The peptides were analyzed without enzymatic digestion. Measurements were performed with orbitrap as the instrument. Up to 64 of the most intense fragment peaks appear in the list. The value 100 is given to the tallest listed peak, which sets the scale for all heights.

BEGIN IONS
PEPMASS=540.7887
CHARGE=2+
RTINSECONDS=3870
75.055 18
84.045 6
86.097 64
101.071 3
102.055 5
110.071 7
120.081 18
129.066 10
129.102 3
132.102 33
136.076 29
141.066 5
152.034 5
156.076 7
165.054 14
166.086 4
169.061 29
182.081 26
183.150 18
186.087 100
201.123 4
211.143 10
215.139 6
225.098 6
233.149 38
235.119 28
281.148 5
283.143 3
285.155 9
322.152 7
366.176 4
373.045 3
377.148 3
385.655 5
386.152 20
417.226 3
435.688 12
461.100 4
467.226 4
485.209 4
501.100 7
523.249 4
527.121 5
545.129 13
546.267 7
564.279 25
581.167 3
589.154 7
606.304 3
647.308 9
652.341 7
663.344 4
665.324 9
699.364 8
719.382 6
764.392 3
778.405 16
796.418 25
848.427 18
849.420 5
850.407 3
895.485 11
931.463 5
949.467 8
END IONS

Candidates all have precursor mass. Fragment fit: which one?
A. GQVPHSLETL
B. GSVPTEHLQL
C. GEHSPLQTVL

(A)

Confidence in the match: almost certain
Peaks accounted for: b2 186.09, L/I immonium 86.10, y2 233.15, y1 132.10, b2-NH3 169.06, int. PH 235.12, int. PHSLE 564.28, y7 796.42, b8 848.43, y7-H2O 778.41, y8 895.49, b3 285.16, int. PHSLET 665.32, b9 949.47, y6 699.36, H immonium 110.07, int. PHS 322.15, E-H2O immonium 84.05, y2-H2O 215.14, b7 719.38, int. HS 225.10, E immonium 102.06, b9-H2O 931.46, int. HSLE 467.23, int. SL 201.12, Q immonium 101.07, b6 606.30